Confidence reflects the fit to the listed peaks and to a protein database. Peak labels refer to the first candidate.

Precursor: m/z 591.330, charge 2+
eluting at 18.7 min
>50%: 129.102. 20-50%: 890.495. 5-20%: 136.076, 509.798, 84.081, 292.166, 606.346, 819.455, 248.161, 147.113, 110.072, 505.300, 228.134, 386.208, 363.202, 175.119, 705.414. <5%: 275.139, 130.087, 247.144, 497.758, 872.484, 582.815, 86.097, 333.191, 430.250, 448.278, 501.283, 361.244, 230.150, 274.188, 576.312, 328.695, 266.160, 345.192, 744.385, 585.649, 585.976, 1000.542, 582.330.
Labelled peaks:
147.11  y1 +K
248.16  y2 +T
361.24  y3 +L
448.28  y4 +S
505.30  y5 +G
606.35  y6 +T
705.41  y7 +V
819.46  y8 +N
890.50  y9 +A
509.80  y10++ +K
292.17  b2 +YK
363.20  b3 +A
576.31  b5 +NV
129.10  y1-H2O
130.09  y1-NH3
230.15  y2-H2O
872.48  y9-H2O
501.28  y10-NH3++
275.14  b2-NH3
345.19  b3-H2O
582.33  p-H2O++
582.82  p-NH3++
84.08  K-NH3 immonium
86.10  L/I immonium
136.08  Y immonium
ID: YKANVTGSLTK
Assignment confidence: very strong, 99%
Mods: none
Theoretical neutral mass: 1180.6452 Da
Taxon: Frankia alni
Order not fixed by the main ion series: none

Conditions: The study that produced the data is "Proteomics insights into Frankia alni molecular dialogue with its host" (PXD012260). The sample derives from Frankia alni ACN14a. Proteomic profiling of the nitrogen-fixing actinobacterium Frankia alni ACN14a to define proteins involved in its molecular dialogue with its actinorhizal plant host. The enzyme used for digestion was trypsin. Note that the instrument was Q Exactive.